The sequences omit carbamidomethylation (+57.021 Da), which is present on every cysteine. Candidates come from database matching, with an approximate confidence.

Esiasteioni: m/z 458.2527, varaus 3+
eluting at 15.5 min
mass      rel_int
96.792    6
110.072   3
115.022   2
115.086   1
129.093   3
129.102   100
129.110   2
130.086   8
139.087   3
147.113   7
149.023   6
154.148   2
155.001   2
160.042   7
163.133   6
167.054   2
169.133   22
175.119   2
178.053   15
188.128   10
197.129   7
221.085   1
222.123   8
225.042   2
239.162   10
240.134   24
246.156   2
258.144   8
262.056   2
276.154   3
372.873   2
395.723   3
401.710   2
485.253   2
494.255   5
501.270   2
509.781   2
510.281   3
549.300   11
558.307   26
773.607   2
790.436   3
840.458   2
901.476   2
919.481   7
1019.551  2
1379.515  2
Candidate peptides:
1. EKPVETRKEEK	0.99
Modifications: none; Monoisotopic mass: 1371.7358 Da; Error: +0.3 ppm; Explained intensity: 59%; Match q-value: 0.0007; Neutral mass: 1371.736 Da; Residues the ladder does not order: E1-K2, T6-R7, K8-E9
Assignments: 129.102 [y1-18], 130.086 [y1-17], 147.113 [y1], 240.134 [b2-18], 258.144 [b2], 276.154 [y2], 395.723 [y6^2+], 501.270 [y8-17^2+], 509.781 [y8^2+], 549.300 [b9^2+], 558.307 [y9^2+], 790.436 [y6], 840.458 [b7], 901.476 [y7-18], 919.481 [y7]

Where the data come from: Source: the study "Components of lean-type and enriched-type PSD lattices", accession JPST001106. Experimental condition: organism: Rattus norvegicus. Enzyme: trypsin. Mass spectrometer Q Exactive, fragmentation HCD.